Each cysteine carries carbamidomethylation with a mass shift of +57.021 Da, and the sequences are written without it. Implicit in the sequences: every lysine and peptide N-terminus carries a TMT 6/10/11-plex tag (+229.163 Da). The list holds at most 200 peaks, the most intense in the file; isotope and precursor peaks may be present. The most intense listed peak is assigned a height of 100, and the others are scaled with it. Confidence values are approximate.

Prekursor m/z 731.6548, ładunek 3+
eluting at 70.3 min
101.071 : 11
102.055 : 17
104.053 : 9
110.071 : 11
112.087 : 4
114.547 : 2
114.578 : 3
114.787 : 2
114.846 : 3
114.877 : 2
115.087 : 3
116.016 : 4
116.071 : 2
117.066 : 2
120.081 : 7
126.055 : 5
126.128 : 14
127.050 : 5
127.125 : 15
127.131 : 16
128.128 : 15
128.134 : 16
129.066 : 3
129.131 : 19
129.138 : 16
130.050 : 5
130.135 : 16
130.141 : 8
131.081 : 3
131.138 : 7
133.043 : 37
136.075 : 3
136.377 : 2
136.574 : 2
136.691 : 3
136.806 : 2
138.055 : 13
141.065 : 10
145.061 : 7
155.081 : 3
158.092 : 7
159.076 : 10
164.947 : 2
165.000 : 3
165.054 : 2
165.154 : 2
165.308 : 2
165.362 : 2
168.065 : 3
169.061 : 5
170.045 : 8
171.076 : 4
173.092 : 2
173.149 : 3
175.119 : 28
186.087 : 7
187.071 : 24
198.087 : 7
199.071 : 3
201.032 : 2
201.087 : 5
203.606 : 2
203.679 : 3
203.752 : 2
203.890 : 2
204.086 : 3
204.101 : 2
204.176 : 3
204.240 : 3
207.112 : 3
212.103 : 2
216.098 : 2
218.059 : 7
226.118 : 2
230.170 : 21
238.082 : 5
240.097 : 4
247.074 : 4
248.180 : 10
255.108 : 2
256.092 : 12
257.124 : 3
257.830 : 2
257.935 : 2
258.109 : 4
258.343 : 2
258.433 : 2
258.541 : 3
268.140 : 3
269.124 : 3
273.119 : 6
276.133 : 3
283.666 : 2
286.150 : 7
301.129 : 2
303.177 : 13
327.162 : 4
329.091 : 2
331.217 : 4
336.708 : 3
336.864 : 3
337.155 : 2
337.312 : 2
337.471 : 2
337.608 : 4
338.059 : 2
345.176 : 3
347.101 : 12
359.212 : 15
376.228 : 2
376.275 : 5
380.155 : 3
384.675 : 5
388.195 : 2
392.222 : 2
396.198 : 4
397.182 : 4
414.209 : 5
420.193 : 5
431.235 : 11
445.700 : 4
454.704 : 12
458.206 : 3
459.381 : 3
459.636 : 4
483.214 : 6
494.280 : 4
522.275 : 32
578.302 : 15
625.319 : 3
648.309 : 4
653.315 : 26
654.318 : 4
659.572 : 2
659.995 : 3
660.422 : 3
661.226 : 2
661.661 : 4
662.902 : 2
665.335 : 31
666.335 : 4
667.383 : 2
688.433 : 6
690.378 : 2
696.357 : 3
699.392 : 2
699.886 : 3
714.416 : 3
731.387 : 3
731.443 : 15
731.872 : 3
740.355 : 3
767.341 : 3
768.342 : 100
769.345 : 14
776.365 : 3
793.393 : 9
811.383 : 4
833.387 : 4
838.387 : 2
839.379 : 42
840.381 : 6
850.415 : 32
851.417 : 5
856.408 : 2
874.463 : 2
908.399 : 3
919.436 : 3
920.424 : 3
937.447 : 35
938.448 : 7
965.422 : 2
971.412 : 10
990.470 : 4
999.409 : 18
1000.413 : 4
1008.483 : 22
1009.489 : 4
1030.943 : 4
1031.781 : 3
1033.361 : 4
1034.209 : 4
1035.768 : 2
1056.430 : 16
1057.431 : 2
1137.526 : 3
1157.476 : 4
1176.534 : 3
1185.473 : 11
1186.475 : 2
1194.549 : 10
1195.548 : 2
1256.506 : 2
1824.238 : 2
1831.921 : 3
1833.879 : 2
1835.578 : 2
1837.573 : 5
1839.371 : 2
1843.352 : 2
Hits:
- EYMDACGEASGQSFQQR 0.99
Chemical formula: C87[13C]4H138N25[15N]O33S2 | Precursor error: -1.8 ppm | Matched intensity: 72% | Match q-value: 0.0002 | Observed mass: 2191.943 Da
Peak identities:
* 175.119 = y1 +R
* 303.177 = y2 +Q
* 431.235 = y3 +Q
* 578.302 = y4 +F
* 665.335 = y5 +S
* 793.393 = y6 +Q
* 850.415 = y7 +G
* 937.447 = y8 +S
* 1008.483 = y9 +A
* 1137.526 = y10 +E
* 1194.549 = y11 +G
* 359.212 = b1 +E
* 522.275 = b2 +Y
* 653.315 = b3 +M
* 768.342 = b4 +D
* 839.379 = b5 +A
* 999.409 = b6 +C
* 1056.430 = b7 +G
* 1185.473 = b8 +E
* 1256.506 = b9 +A
* 158.092 = y1-NH3
* 286.150 = y2-NH3
* 414.209 = y3-NH3
* 648.309 = y5-NH3
* 776.365 = y6-NH3
* 388.195 = y6-H2O²⁺
* 833.387 = y7-NH3
* 919.436 = y8-H2O
* 920.424 = y8-NH3
* 990.470 = y9-H2O
* 1176.534 = y11-H2O
* 331.217 = a1
* 494.280 = a2
* 625.319 = a3
* 811.383 = a5
* 971.412 = a6
* 1157.476 = a8
* 117.066 = int. SG-CO
* 127.050 = int. SG-H2O
* 131.081 = int. AS-CO
* 141.065 = int. AS-H2O
* 145.061 = int. SG
* 159.076 = int. AS
* 173.092 = int. EA-CO
* 186.087 = int. GQ
* 187.071 = int. DA
* 198.087 = int. QS-H2O
* 201.087 = int. EA
* 216.098 = int. QS
* 218.059 = int. CG
* 240.097 = int. GEA-H2O
* 247.074 = int. MD
* 255.108 = int. SGQ-H2O
* 257.124 = int. QQ
* 258.109 = int. GEA
* 273.119 = int. SGQ
* 276.133 = int. FQ
* 347.101 = int. DAC
* 101.071 = Q immonium
* 102.055 = E immonium
* 104.053 = M immonium
* 112.087 = R-NH3 immonium
* 120.081 = F immonium
* 133.043 = C(cam) immonium
* 136.075 = Y immonium
* 230.170 = tag ion
* 126.128 = tag reporter
* 127.125 = tag reporter
* 127.131 = tag reporter
* 128.128 = tag reporter
* 128.134 = tag reporter
* 129.131 = tag reporter
* 129.138 = tag reporter
* 130.135 = tag reporter
* 130.141 = tag reporter
* 131.138 = tag reporter
* 654.318 = b3 isotope
* 666.335 = y5 isotope
* 769.345 = b4 isotope
* 840.381 = b5 isotope
* 851.417 = y7 isotope
* 938.448 = y8 isotope
* 1000.413 = b6 isotope
* 1009.489 = y9 isotope
* 1057.431 = b7 isotope
* 1186.475 = b8 isotope
* 1195.548 = y11 isotope

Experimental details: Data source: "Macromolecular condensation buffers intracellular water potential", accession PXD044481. The sample comes from Mus musculus. Recorded for this sample: material: primary lung fibroblasts; tmt channels: control, hypoosmotic, hyperosmotic, low temperature, high temperature (duplicates) mixed in one run. The digestion used trypsin. The peptide ions were fragmented by HCD; the mass spectrometer was Q Exactive.